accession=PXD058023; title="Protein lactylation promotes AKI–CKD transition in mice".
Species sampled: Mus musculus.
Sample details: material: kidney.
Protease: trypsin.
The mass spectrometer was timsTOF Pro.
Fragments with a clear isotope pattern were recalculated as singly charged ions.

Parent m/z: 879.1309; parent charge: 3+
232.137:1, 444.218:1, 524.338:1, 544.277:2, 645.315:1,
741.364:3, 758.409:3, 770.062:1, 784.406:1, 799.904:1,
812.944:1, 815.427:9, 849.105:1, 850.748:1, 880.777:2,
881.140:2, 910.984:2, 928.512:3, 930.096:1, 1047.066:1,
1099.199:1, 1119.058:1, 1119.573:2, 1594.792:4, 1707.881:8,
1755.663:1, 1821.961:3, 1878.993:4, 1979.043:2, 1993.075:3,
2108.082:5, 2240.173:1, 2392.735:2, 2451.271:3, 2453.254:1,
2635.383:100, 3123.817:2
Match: LAK(+86.04)EEGWLAEHMLILGITNPEGK (strong, 85%)
Elemental formula: C119H191N29O36S
Precursor mass error: -0.7 ppm
Explained intensity: 80%
Backbone bonds with an ion: 11 of 22
Protein: Phosphoenolpyruvate carboxykinase, cytosolic [GTP] (Pck1, Q9Z2V4)
Species: Mus musculus
Neutral mass: 2634.371 Da
Peak labels:
mz,ion
544.277,y5
645.315,y6
741.364,b12²⁺
758.409,y7
815.427,y8
910.984,b15²⁺
928.512,y9
1119.058,y20²⁺
1594.792,b13
1707.881,b14
1979.043,y18
2108.082,y19
2451.271,y21
2635.383,precursor